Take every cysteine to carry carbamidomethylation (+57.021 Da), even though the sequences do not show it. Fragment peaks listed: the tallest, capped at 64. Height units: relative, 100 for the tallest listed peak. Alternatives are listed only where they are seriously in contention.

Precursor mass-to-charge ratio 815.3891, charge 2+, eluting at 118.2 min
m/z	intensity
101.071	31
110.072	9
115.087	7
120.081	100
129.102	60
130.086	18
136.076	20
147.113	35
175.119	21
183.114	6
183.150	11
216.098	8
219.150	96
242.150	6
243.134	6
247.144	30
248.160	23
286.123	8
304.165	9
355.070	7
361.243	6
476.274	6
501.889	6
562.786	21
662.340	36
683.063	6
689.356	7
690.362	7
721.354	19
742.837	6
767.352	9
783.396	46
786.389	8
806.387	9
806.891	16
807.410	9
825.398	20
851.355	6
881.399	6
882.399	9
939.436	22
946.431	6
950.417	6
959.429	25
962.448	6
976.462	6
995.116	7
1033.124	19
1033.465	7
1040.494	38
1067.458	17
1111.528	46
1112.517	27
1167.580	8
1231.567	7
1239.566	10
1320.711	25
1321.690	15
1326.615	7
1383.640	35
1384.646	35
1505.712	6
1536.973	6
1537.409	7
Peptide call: FVGSQATNYGEDLTK
How sure: 90%
Not ruled out: none close
Mods: none
Molecular formula: C71H108N18O26
Precursor mass error: -2.8 ppm
Explained intensity: 62%
Bonds covered: 12 of 14
From protein: Reticulocalbin-1 (RCN1, Q15293)
Location: 312-326
Precursor neutral mass: 1628.764 Da
Stretches of unproven order: F1-V2, G10-E11
Annotated peaks: 101.071 = immonium Q, 120.081 = immonium F, 129.102 = y1-H2O, 130.086 = y1-NH3, 136.076 = immonium Y, 147.113 = y1, 216.098 = internal-SQ, 219.150 = a2, 247.144 = b2, 248.160 = y2, 304.165 = b3, 361.243 = y3, 476.274 = y4, 662.340 = y6, 806.387 = prec-H2O++, 806.891 = prec-H2O++ isotope, 825.398 = y7, 939.436 = y8, 1040.494 = y9, 1111.528 = y10, 1239.566 = y11, 1326.615 = y12, 1383.640 = y13, 1384.646 = y13 isotope

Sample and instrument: Sample: Homo sapiens. The sample: material: cell line; strain: IOSE7576. Fragmentation: HCD.